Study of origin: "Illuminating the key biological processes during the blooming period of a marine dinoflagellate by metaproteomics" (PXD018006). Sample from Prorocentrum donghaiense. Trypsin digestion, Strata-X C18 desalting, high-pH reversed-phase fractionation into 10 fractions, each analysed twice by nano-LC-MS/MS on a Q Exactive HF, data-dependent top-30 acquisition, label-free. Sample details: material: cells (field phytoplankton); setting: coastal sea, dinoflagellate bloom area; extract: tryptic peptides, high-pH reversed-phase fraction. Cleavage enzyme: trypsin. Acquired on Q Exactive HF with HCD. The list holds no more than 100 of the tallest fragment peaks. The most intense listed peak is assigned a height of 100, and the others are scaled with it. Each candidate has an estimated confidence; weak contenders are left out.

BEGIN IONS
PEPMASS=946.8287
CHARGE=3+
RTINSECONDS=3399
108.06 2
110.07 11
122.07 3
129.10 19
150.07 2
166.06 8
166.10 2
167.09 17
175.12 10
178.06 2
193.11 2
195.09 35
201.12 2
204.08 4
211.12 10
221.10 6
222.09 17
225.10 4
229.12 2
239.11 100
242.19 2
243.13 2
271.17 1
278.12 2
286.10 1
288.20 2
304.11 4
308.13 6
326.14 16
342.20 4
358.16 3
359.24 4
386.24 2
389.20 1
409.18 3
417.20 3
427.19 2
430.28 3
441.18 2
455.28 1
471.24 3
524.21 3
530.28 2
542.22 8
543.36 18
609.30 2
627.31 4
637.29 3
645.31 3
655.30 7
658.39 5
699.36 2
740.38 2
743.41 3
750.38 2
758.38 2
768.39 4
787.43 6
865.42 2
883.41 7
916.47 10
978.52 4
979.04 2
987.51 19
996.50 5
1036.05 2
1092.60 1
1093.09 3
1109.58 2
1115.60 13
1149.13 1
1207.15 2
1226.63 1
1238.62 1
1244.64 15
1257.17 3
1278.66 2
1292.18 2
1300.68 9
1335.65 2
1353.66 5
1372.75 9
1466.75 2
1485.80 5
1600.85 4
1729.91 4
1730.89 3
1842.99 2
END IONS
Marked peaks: 110.07 is Imm-H; 175.12 is y1; 201.12 is int DI-CO; 211.12 is a2; 221.10 is b2-H2O; 225.10 is int HS; 229.12 is int DI; 239.11 is b2; 242.19 is int LK; 243.13 is int LE; 271.17 is y2-NH3; 286.10 is int STD-H2O; 288.20 is y2; 304.11 is int STD; 308.13 is b3-H2O; 326.14 is b3; 342.20 is int DIL; 358.16 is int LED; 359.24 is y3; 386.24 is int KEK; 409.18 is b4-H2O; 417.20 is int STDI; 427.19 is b4; 430.28 is y4; 455.28 is int ILDL; 471.24 is int DLLE; 524.21 is b5-H2O; 542.22 is b5; 543.36 is y5; 627.31 is a6; 637.29 is b6-H2O; 655.30 is b6; 658.39 is y6; 743.41 is y13 2+; 750.38 is b7-H2O; 768.39 is b7; 787.43 is y7; 883.41 is b8; 916.47 is y8; 987.51 is y9; 996.50 is b9; 1036.05 is y18 2+; 1092.60 is y19 2+; 1093.09 is y19 2+ isotope; 1109.58 is b10; 1115.60 is y10; 1149.13 is y20 2+; 1226.63 is y11-H2O; 1238.62 is b11; 1244.64 is y11; 1257.17 is y22 2+; 1292.18 is y23-NH3 2+; 1300.68 is y23 2+; 1335.65 is b12-H2O; 1353.66 is b12; 1372.75 is y12; 1466.75 is b13; 1485.80 is y13; 1600.85 is y14; 1729.91 is y15; 1842.99 is y16
First choice: THSTDILDLLEDLKEKAEEDLAALR
Estimated confidence: toss-up
Alternatives: THSTDILDLLEDIKEKAEEDLAALR (toss-up)
Leucine and isoleucine cannot be told apart here.
Neutral mass: 2837.464 Da